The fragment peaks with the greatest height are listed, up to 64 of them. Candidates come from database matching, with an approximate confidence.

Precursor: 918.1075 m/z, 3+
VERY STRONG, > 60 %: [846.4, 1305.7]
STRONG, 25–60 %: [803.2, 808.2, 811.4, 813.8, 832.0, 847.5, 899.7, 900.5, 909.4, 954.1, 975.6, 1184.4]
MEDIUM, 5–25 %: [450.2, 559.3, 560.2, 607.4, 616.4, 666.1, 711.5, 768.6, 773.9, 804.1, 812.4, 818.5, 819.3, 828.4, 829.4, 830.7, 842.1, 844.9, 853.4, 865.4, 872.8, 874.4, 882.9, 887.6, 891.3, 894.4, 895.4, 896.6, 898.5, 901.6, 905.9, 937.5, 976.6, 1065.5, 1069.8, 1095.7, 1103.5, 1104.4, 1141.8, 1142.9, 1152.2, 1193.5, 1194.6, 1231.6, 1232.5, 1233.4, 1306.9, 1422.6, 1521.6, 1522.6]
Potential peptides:
  SAQVTQSTDFDELVQQEPWLSSTR (prob. 90%)
PTMs: none
Formula: C118H182N32O44
Error: +0.7 ppm
Bond coverage: 10 of 23
Source protein: ATP citrate synthase (KP509_10G055000, A0A8T2U1L2)
Order not shown by the fragments: S1-V4, T5-Q6, S7-T8, D9-F10, D11-L13, Q16-E17, P18-W19, S21-R24
Identified fragments: y4 450.2; y7 846.4; y9 1103.5; y10 1231.6; y10^2 616.4; y11^2 666.1; y14^2 844.9; y18^2 1069.8; y20^2 1184.4; b8 803.2; b10 1065.5; b13 1422.6; b14 1521.6; b17^2 954.1; b19^2 1095.7; b20^2 1152.2; y7-H2O 828.4; y7-NH3 829.4; y8 or y16^2 975.6; y7+i 847.5; y9+i 1104.4; y10+i 1232.5; b14+i 1522.6

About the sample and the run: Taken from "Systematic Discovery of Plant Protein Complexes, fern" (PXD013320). Sampled organism(s): Ceratopteris richardii. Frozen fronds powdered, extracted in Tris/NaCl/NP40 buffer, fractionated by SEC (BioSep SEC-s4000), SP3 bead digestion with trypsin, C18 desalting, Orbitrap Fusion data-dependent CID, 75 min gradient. Conditions of this sample: run type: fraction series; material: frond extract; extract: native extract, size exclusion chromatography. Proteolytic enzyme: trypsin. Note that the instrument was Orbitrap Fusion. Fragments were measured at unit resolution, so match them within 0.5 m/z.